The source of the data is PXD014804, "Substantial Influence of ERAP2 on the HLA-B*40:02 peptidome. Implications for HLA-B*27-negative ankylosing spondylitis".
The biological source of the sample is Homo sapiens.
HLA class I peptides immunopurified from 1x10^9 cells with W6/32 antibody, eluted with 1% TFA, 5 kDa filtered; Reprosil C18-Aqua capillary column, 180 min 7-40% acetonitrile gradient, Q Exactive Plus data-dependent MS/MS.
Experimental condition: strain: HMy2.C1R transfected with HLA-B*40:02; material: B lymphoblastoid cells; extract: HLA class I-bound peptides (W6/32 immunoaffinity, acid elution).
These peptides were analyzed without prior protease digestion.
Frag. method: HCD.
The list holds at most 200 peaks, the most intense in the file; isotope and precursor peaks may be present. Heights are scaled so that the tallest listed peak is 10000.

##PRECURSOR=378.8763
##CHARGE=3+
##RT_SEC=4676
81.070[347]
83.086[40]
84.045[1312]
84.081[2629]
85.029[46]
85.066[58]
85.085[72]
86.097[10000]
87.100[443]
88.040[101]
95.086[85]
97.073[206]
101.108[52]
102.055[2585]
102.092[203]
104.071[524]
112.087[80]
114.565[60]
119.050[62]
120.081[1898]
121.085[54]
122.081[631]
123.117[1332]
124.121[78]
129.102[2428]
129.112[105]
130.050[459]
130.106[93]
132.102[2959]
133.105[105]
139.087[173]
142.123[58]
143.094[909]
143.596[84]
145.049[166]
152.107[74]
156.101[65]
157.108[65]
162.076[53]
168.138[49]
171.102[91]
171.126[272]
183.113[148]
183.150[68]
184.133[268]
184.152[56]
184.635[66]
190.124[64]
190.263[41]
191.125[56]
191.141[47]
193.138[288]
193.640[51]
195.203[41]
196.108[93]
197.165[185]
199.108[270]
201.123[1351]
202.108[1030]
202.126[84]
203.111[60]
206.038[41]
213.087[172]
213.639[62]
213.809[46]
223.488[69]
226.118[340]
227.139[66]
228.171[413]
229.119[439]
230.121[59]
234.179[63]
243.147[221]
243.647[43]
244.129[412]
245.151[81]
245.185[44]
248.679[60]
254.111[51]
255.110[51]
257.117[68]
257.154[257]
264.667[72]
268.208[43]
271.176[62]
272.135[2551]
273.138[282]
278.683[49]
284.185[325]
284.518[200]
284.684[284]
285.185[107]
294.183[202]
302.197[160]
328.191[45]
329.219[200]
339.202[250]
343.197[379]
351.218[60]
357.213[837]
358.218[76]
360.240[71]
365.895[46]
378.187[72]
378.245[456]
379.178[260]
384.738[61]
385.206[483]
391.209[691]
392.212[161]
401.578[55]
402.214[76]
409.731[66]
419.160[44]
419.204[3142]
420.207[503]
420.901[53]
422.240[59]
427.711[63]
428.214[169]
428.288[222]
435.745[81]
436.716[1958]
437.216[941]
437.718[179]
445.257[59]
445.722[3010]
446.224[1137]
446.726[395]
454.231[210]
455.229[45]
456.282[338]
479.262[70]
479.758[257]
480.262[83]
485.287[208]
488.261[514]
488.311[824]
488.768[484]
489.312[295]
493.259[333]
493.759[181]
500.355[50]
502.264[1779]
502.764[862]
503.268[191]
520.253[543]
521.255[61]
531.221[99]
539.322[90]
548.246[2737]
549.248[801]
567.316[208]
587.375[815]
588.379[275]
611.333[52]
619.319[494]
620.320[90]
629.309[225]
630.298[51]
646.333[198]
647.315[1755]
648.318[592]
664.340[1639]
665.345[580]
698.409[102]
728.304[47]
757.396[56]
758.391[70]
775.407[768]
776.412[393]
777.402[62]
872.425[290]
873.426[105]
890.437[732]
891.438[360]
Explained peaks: 132.102: y1+ +L, 245.185: y2+ +L, 488.311: y4+ +KD, 587.375: y5+ +V, 272.135: b2+ +RD, 419.204: b3+ +F, 548.246: b4+ +E, 647.315: b5+ +V, 775.407: b6+ +K, 890.437: b7+ +D, 445.722: b7++, 502.264: b8++ +L, 698.409: y6-H2O+, 255.110: b2-NH3+, 531.221: b4-NH3+, 629.309: b5-H2O+, 757.396: b6-H2O+, 758.391: b6-NH3+, 872.425: b7-H2O+, 436.716: b7-H2O++, 493.259: b8-H2O++, 129.112: a1+, 391.209: a3+, 520.253: a4+, 619.319: a5+, 201.123: EV-CO internal, 228.171: VK internal, 229.119: EV internal, 244.129: KD internal, 339.202: EVK-H2O internal, 343.197: VKD internal, 357.213: EVK internal, 456.282: VKDL internal, 84.045: imm E-H2O, 84.081: imm K-NH3, 86.097: imm L/I, 88.040: imm D, 101.108: imm K, 102.055: imm E, 112.087: imm R-NH3, 120.081: imm F, 85.085: imm K-NH3 iso1, 87.100: imm L/I iso1, 121.085: imm F iso1, 133.105: y1+ iso1, 202.126: EV-CO internal iso1, 230.121: EV internal iso1, 273.138: b2+ iso1, 358.218: EVK internal iso1, 392.212: a3+ iso1, 420.207: b3+ iso1, 437.216: b7-H2O++ iso1, 437.718: b7-H2O++ iso2, 446.224: b7++ iso1, 446.726: b7++ iso2, 489.312: y4+ iso1, 493.759: b8-H2O++ iso1, 502.764: b8++ iso1, 503.268: b8++ iso2, 521.255: a4+ iso1, 549.248: b4+ iso1, 588.379: y5+ iso1, 620.320: a5+ iso1, 648.318: b5+ iso1, 776.412: b6+ iso1, 873.426: b7-H2O+ iso1, 891.438: b7+ iso1
Candidate peptides:
- RDFEVKDLL | confident
Mods: none | Formula: C51H83N13O16 | Theoretical neutral mass: 1133.6081 Da | Error: -0.9 ppm | Intensity explained: 72% | Bonds covered: 7 of 8 | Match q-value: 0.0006 | From protein: Cyclin-G1 (CCNG1, P51959) | Protein's organism: Homo sapiens